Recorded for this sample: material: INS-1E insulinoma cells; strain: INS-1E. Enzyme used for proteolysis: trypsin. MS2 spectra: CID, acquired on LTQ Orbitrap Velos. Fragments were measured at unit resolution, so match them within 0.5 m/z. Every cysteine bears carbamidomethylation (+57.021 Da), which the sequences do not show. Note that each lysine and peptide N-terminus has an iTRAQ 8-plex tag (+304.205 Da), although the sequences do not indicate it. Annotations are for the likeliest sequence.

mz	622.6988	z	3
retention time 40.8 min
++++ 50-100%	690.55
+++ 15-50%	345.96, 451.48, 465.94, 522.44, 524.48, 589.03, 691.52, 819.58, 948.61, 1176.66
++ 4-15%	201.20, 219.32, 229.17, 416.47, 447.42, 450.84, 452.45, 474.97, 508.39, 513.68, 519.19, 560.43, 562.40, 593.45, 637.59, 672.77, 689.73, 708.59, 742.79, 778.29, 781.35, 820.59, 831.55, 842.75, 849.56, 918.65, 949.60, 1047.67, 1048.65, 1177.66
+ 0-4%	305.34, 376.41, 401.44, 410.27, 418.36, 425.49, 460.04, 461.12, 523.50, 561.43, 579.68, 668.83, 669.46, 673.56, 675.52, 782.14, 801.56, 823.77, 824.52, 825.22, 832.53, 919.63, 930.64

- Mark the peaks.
  345.96	y4++
376.41	b1
425.49	b6++
447.42	b2
451.48	y1
452.45	y1 isotope
460.04	y6++
465.94	b7-H2O++
474.97	b7++
522.44	y2
523.50	y2 isotope
524.48	b8++
560.43	b3
561.43	b3 isotope
589.03	b9++
593.45	y3
637.59	b10++
690.55	y4
691.52	y4 isotope
708.59	b12++
801.56	y5-H2O
819.58	y5
820.59	y5 isotope
831.55	b6-H2O
832.53	b6-H2O isotope
849.56	b6
918.65	y6
919.63	y6 isotope
930.64	b7-H2O
948.61	b7
949.60	b7 isotope
1047.67	b8
1048.65	b8 isotope
1176.66	b9
1177.66	b9 isotope

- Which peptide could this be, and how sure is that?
    AAISDSVVEPAAK	99%

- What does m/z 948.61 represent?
  m/z 948.61 is identified as b7, representing the first 7 residues (AAISDSV), charge 1+.